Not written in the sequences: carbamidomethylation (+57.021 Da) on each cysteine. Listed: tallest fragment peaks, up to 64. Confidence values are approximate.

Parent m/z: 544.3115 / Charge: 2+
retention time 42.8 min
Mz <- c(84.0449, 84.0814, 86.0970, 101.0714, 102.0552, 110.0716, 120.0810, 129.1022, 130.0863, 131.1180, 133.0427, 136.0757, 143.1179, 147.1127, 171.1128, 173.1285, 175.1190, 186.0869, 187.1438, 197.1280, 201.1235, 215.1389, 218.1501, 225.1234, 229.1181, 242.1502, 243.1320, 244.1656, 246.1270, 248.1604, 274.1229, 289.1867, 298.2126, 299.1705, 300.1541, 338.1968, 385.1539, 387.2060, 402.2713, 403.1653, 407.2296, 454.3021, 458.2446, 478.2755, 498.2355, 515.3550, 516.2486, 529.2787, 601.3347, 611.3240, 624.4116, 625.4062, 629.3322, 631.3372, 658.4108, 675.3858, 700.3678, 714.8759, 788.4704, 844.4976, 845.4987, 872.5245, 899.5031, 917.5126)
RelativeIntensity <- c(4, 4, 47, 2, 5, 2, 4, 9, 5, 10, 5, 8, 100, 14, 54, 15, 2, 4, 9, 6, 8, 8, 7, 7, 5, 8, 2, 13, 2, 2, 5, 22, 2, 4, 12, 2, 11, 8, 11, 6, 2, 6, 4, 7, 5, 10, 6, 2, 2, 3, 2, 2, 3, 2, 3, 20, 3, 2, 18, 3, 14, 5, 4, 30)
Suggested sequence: AVELCLIAAK (firm, 99%)
Mods: only the fixed ones
Molecular formula: C48H86N12O14S
Calculated monoisotopic mass: 1086.6107 Da
Error: -2.1 ppm
Explained intensity: 75%
Bond coverage: 8 of 9
Neutral mass: 1086.608 Da
Stretches of unproven order: A1-V2
Assigned peaks:
| m/z | ion |
|---|---|
| 143.1179 | a2 |
| 171.1128 | b2 |
| 86.0970 | imm L/I |
| 917.5126 | y8 |
| 289.1867 | y3 |
| 675.3858 | y6 |
| 788.4704 | y7 |
| 147.1127 | y1 |
| 300.1541 | b3 |
| 402.2713 | y4 |
| 385.1539 | internal ELC-H2O |
| 515.3550 | y5 |
| 129.1022 | y1-H2O |
| 215.1389 | internal EL-CO |
| 387.2060 | internal LCL |
| 201.1235 | y2-NH3 |
| 218.1501 | y2 |
| 225.1234 | internal EL-H2O |
| 516.2486 | internal ELCL |
| 403.1653 | internal ELC |
| 229.1181 | internal VE |
| 274.1229 | internal LC |
| 130.0863 | y1-NH3 |
| 102.0552 | imm E |
| 133.0427 | imm C(cam) |
| 84.0814 | imm K-NH3 |
| 84.0449 | imm E-H2O |
| 899.5031 | y8-H2O |
| 458.2446 | internal CLIA |
| 338.1968 | y6²⁺ |
| 243.1320 | internal EL |
| 246.1270 | internal LC-CO |
| 298.2126 | internal LIA |

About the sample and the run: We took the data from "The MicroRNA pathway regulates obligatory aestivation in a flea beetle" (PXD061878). The sample derives from Psylliodes chrysocephalus. Experimental condition: material: whole body, adult females (pool of 4). The protein sample was treated with trypsin for digestion. Measured on Q Exactive (HCD).